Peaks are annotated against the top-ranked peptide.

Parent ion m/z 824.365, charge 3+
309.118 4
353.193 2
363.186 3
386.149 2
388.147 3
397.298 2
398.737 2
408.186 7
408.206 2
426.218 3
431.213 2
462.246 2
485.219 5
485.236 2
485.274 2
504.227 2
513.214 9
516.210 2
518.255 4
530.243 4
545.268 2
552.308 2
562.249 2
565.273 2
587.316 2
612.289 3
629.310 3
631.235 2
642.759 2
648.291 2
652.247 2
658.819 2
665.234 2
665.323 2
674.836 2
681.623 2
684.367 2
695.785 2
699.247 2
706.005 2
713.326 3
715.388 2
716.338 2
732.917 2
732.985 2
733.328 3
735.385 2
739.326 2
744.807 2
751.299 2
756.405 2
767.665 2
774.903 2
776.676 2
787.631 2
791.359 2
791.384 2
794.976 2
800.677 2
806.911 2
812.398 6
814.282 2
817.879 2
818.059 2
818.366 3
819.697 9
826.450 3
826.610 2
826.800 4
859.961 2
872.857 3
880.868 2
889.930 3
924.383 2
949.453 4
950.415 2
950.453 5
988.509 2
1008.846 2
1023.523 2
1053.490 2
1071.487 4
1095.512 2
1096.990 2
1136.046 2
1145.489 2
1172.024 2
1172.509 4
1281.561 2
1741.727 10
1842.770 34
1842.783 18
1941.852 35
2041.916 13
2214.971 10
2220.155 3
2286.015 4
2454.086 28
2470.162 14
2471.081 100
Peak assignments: {"518.255": "y4", "665.323": "y5", "812.398": "y6", "949.453": "y7", "1741.727": "y14", "1842.783": "y15", "1941.852": "y16", "2214.971": "y18", "2286.015": "y19", "1172.024": "y20 2+", "530.243": "b5", "629.310": "b6", "648.291": "y5-NH3", "513.214": "b5-NH3", "612.289": "b6-NH3", "713.326": "b7-NH3", "818.366": "prec-H2O 3+", "2471.081": "prec", "950.453": "y7 isotope"}
Call: QGAC[Propionamide]VVTGSEDMC[Propionamide]VHFFDVER
Posterior probability: 99%
Close rivals: nothing close
Intensity explained: 46%; Backbone bonds with an ion: 10 of 20; From protein: WD repeat-containing protein 13 (WDR13, Q9H1Z4); Species: Homo sapiens; Stretches of unproven order: C4-V5, G8-V14, D18-R21

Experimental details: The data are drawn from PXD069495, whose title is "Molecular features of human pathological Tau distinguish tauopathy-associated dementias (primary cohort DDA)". Organism: Homo sapiens. Recorded for this sample: material: cerebral cortex; clinical group: chronic traumatic encephalopathy; extract: sarkosyl-insoluble fraction. The proteins had been digested by trypsin. The mass spectrometer was timsTOF Pro.